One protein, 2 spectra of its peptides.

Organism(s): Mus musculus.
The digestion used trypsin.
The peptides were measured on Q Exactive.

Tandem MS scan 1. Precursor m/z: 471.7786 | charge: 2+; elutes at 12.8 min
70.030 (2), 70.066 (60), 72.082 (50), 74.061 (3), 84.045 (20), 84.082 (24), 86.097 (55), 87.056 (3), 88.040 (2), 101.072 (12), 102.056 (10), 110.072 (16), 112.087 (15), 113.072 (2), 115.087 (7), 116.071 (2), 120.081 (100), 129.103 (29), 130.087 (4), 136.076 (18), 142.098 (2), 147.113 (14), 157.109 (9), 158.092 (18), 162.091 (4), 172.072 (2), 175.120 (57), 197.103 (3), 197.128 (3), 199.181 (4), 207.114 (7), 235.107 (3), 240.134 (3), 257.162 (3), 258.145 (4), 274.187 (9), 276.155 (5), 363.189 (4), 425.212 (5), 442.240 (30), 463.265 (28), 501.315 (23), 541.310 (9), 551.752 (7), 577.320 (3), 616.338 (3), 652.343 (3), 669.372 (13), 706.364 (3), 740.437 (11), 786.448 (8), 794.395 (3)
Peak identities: 175.120 y_1 | 274.187 y_2 | 501.315 y_4 | 616.338 y_5 | 786.448 y_7 | 442.240 b_4 | 541.310 b_5 | 669.372 b_6 | 157.109 y_1-H2O | 158.092 y_1-NH3 | 257.162 y_2-NH3 | 197.103 b_2-NH3 | 425.212 b_4-NH3 | 652.343 b_6-NH3 | 463.265 precursor-NH3 2+ | 72.082 V immonium | 84.045 Q-NH3 immonium | 86.097 L/I immonium | 88.040 D immonium | 101.072 Q immonium | 112.087 R-NH3 immonium
Best match: RGLDVQVR, 0.99

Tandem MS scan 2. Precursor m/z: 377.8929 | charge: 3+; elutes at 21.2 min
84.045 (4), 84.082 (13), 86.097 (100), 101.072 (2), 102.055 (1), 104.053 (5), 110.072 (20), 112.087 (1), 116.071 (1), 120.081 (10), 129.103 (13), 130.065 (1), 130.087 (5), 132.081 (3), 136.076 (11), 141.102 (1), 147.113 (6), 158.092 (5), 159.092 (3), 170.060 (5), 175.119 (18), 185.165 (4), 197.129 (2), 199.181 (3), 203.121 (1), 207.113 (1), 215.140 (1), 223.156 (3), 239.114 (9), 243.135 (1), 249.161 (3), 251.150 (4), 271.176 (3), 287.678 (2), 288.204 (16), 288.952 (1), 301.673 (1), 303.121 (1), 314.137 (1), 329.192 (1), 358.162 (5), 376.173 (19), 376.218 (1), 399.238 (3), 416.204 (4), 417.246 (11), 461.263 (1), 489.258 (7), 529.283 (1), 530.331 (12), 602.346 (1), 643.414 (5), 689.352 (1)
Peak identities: 175.119 y_1 | 288.204 y_2 | 417.246 y_3 | 530.331 y_4 | 643.414 y_5 | 239.114 b_2 | 376.173 b_3 | 489.258 b_4 | 602.346 b_5 | 301.673 b_5 2+ | 158.092 y_1-NH3 | 271.176 y_2-NH3 | 399.238 y_3-H2O | 358.162 b_3-H2O | 461.263 a_4 | 215.140 int IE-CO | 223.156 int HI-CO | 243.135 int IE | 251.150 int HI | 84.045 E-H2O immonium | 86.097 L/I immonium | 102.055 E immonium | 110.072 H immonium | 112.087 R-NH3 immonium
Best match: THHILIELR, 0.99

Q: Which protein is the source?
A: Tumor-associated calcium signal transducer 2 (Tacstd2, Q8BGV3).

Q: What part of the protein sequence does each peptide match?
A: THHILIELR (145-153), RGLDVQVR (234-241).

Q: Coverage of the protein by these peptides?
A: Residue count: 17 covered of 317 total (5%).